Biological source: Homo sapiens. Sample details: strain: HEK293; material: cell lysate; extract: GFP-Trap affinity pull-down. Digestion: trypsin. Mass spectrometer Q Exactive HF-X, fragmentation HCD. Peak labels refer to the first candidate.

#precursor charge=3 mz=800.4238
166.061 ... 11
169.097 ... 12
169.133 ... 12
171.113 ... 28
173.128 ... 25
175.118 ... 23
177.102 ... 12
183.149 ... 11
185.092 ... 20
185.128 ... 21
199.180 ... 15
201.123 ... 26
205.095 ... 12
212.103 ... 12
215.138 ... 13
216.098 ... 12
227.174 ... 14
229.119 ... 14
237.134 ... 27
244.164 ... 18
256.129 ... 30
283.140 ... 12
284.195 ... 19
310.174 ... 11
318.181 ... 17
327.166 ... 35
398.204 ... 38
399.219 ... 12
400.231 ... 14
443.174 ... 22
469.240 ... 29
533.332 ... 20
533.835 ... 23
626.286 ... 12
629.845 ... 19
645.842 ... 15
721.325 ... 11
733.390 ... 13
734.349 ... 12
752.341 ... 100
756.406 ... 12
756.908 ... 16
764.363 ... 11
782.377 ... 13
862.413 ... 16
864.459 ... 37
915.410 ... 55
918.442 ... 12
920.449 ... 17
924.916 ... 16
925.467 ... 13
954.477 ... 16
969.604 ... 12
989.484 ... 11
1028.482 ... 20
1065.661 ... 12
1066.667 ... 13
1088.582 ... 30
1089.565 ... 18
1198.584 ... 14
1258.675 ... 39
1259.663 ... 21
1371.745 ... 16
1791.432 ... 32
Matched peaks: {"310.174": "y2 +YK", "752.341": "y6", "915.410": "y7 +Y", "1028.482": "y8 +L", "1198.584": "y10 +GL", "185.128": "b2 +AL", "284.195": "b3 +V", "399.219": "b4 +D", "1088.582": "b9", "1258.675": "b11 +LG", "629.845": "b11++", "1371.745": "b12 +L", "734.349": "y6-H2O", "398.204": "b7-NH3++", "864.459": "b15-NH3++", "443.174": "internal PTED"}
Potential peptides:
1) ALVDQRELYLGLLYPTEDYK, 99%
Calculated mass: 2398.2420 Da
Precursor error: +3.1 ppm
Share of listed intensity explained: 36%
Bonds covered: 10 of 19
Protein's organism: Homo sapiens